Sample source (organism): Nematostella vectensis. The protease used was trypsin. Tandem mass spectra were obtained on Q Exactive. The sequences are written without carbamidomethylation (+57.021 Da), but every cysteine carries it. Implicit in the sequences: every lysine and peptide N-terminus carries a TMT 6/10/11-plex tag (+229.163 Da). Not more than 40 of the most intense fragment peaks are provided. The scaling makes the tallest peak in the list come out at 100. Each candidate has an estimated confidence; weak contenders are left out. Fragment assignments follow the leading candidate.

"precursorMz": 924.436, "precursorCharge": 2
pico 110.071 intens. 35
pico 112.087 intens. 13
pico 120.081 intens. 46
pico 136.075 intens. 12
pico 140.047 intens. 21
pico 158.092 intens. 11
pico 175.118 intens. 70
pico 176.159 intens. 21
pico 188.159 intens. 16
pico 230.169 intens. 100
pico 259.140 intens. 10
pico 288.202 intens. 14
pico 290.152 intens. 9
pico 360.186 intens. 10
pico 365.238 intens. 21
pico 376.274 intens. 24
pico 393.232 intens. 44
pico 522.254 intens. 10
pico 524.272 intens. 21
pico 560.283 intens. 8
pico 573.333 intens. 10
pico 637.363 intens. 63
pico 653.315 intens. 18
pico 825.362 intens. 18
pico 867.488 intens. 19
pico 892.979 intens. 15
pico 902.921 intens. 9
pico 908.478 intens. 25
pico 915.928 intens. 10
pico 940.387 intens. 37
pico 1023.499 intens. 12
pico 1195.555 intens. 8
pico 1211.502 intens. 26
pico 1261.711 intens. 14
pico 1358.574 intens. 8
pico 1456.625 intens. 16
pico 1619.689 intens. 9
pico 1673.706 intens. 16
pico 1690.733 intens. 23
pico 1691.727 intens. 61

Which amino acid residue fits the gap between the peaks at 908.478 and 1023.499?
Gap: 115.021 | Match: aspartate (D) | Residue mass: 115.027

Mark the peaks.
175.118: y1 +R, 637.363: y5, 908.478: y8 +VGD, 1023.499: y9 +D, 1195.555: y11 +GD, 393.232: b1 +Y, 524.272: b2 +M, 653.315: b3 +E, 825.362: b5 +GD, 940.387: b6 +D, 1211.502: b9 +VGD, 1358.574: b10 +F, 158.092: y1-NH3, 259.140: y2-NH3, 360.186: y3-NH3, 365.238: a1, 915.928: precursor-NH3²⁺, 112.087: R-NH3 immonium, 120.081: F immonium, 136.075: Y immonium, 230.169: cleaved tag

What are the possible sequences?
YMEGDDVGDFITTR (secure)

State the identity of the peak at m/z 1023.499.
The signal at m/z 1023.499 corresponds to y9, namely the last 9 residues (DVGDFITTR), charge 1+.

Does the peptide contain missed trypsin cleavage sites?
It has none.

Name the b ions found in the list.
b1, b2, b3, b5, b6, b9 and b10.

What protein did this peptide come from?
Cadherin 1 (A0A4Y6A8A5), residues 4275 to 4288 (other genes whose proteins hold it: 1).